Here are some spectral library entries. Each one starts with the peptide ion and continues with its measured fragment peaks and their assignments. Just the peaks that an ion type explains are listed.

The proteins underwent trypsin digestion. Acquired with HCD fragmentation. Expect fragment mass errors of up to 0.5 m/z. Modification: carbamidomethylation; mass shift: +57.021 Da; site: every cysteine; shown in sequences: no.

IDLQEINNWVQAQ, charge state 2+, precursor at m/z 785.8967
129.09=11 (y1-H2O)
130.08=69 (y1-NH3)
147.12=100 (y1)
159.13=64 (imm(W))
200.17=22 (y2-H2O)
201.15=38 (a2)
218.16=63 (y2)
229.12=51 (b2)
328.17=38 (y3-H2O)
342.20=18 (b3)
346.20=18 (y3)
452.30=12 (b4-H2O)
470.26=22 (b4)
581.31=14 (b5-H2O)
582.35=14 (b5-NH3)
599.40=55 (b5)
600.38=11 (b5 isotope)
712.45=22 (b6)
713.39=12 (b6 isotope)
923.54=11 (b8-NH3)
940.53=14 (b8)
1126.59=11 (b9)
Confidence in the match: 85%
Runners-up: LDLQEINNWVQAQ (10%)